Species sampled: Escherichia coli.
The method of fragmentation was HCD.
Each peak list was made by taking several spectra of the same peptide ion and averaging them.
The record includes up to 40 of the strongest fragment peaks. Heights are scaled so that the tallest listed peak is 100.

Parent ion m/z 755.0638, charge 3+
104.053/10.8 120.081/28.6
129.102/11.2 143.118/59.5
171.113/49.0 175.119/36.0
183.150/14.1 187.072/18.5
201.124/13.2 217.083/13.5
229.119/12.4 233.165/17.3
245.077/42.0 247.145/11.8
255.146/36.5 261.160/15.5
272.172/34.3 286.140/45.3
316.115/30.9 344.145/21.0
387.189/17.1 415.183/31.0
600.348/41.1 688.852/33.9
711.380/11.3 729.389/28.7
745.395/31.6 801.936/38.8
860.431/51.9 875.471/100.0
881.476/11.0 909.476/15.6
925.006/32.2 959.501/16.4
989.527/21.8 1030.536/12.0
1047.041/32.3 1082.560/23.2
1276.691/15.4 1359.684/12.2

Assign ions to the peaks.
175.12	y1 +R
272.17	y2 +P
600.35	y5 +SLQ
688.85	y12++
745.40	y13++ +L
801.94	y14++ +I
875.47	y15++ +F
925.01	y16++ +V
989.53	y17++ +E
1047.04	y18++ +D
1082.56	y19++ +A
171.11	b2 +VA
286.14	b3 +D
415.18	b4 +E
255.15	y2-NH3
1359.68	y12-NH3
143.12	a2
387.19	a4
187.07	internal-AD
201.12	internal-SL
217.08	internal-DE-CO
229.12	internal-EV
233.17	internal-FI-CO
245.08	internal-DE
247.15	internal-VF
261.16	internal-FI
316.12	internal-ADE
344.15	internal-DEV
104.05	imm. M
120.08	imm. F

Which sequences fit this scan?
VADEVFILPLNAVMESLQPR and a sodium ion in place of a proton (+21.982 Da), position not fixed by the fragments
Chance of being right: 0.99

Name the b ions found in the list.
b2, b3 and b4.

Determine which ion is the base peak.
The peak at m/z 875.471 belongs to y15++, i.e. the last 15 residues (FILPLNAVMESLQPR), charge 2+.